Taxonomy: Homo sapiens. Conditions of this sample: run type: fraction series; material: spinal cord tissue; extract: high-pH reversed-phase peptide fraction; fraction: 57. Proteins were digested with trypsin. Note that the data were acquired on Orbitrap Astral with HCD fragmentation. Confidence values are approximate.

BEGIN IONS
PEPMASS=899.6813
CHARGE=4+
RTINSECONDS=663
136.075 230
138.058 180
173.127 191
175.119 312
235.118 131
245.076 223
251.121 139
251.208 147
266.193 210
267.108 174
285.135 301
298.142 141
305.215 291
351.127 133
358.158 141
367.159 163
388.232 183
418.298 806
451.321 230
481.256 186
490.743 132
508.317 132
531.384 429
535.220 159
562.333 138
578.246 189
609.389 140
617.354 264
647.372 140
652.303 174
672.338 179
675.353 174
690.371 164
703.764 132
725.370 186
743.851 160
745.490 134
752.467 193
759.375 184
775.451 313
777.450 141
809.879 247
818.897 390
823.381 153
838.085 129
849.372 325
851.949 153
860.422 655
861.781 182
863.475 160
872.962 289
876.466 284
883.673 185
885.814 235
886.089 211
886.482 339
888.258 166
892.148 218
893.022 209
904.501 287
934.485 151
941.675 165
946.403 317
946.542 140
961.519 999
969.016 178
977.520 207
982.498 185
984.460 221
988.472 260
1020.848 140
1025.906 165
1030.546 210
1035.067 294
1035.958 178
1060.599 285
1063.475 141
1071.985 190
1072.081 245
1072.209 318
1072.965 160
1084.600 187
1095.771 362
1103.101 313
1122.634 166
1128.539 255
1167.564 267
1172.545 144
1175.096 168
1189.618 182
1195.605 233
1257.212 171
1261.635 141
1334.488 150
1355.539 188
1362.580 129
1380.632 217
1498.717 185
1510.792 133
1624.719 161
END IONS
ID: (+304.21)-IIDEEGVESINDMFHENAM(+15.99)LQTENNNLR
Chance of being right: 0.60
Alternative assignments: (+304.21)-IIDEEGVESINDM(+15.99)FHENAMLQTENNNLR 0.30
Species: Homo sapiens
Measured neutral mass: 3594.696 Da
Matched peaks for the first candidate:
961.519  b6
418.298  b1
860.422  y7
531.384  b2
886.482  b5-H2O
775.451  b4
175.119  y1
305.215  cleaved tag
904.501  b5
1060.599  b7
988.472  y8
1498.717  y13-CH4SO
759.375  y6
1189.618  b8